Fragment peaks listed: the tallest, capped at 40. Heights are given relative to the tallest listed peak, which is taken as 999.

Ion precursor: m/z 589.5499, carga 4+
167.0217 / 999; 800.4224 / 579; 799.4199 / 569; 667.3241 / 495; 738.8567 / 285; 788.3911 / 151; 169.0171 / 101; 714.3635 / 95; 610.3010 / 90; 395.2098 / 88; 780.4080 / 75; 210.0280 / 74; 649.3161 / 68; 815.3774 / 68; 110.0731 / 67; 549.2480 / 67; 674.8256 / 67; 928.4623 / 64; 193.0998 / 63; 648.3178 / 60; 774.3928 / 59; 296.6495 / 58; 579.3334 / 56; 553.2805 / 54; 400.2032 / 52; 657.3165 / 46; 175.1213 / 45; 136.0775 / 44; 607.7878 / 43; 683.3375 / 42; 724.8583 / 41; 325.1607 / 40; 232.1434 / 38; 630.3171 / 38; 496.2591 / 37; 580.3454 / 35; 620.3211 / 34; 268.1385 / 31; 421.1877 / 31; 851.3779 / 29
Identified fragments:
110.07: imm(H)
136.08: imm(Y)
175.12: y1
232.14: y2
268.14: y5-H2O++
296.65: y6-H2O++
325.16: y7-H2O++
395.21: y3
400.20: b3
421.19: PAHD internal
496.26: y4
549.25: PAHDQ internal
553.28: y5
610.30: y6
630.32: y12++
648.32: PAHDQV internal
649.32: y7-H2O
667.32: y7
674.83: b12++
714.36: y14++
738.86: b13++
780.41: y8
788.39: b14++
799.42: y16++
815.38: b7
928.46: b8
Best candidate: VYHEQTGLPAHDQVIGGGTYGR
How sure: secure
Next best: nothing close
Mods: none
Elemental formula: C103H155N31O33
Theoretical neutral mass: 2354.1404 Da
Intensity explained: 56%

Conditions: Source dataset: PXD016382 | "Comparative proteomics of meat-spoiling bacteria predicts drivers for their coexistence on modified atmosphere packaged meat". Sample conditions: material: bacterial cells; medium: meat simulation medium; time: exponential growth phase. Proteins were digested with trypsin. The measurements used Q Exactive HF-X as the mass spectrometer and HCD for fragmentation.